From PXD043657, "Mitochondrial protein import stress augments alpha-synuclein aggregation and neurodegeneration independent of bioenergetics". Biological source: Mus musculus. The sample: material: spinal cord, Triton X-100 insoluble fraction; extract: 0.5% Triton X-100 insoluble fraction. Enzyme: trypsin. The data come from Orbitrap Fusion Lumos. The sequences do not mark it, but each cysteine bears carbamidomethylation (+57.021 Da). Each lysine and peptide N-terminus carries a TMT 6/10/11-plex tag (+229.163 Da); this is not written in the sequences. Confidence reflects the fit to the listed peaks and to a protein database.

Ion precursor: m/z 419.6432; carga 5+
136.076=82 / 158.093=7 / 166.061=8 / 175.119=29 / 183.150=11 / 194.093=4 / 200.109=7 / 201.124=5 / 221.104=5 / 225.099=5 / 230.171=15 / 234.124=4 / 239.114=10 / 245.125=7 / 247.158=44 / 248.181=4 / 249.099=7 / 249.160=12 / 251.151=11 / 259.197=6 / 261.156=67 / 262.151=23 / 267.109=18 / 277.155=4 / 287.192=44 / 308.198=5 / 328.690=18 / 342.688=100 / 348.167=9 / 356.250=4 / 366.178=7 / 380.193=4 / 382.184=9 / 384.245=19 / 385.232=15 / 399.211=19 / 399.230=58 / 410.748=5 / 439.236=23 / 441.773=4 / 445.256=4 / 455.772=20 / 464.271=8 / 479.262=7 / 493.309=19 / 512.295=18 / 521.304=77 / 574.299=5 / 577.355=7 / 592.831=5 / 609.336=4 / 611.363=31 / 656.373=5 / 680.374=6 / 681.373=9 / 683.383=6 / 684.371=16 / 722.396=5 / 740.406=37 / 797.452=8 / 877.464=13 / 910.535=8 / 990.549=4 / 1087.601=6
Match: GPHYLLPPIHEVIHSR
Confidence in the match: very high, 99%
Precursor mass error: +2.8 ppm | Cleavages seen: 15 of 15 | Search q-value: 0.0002 | Precursor neutral mass: 2093.180 Da | Specificity: one end was not made by the enzyme
Peak labels:
ion	m/z
y1	175.12
y2	262.15
y3	399.21
y3++	200.11
y4	512.30
y5	611.36
y6	740.41
y7	877.46
y7++	439.24
y8	990.55
y9	1087.60
y10++	592.83
b1	287.19
b2	384.25
b3	521.30
b3++	261.16
b4	684.37
b4++	342.69
b5	797.45
b5++	399.23
b6	910.54
b6++	455.77
y1-NH3	158.09
y2-NH3	245.13
y3-NH3	382.18
y6-H2O	722.40
a1	259.20
a2	356.25
a3	493.31
a4	656.37
internal HS	225.10
internal HE-CO	239.11
internal HE-H2O	249.10
internal YL-CO	249.16
internal IH	251.15
internal HE	267.11
internal YL	277.16
internal LPP	308.20
internal HEV-H2O	348.17
internal HEV	366.18
internal IHE	380.19
internal PPIH	445.26
internal IHEV	479.26
internal PPIHE	574.30
Y immonium	136.08
intact tag	230.17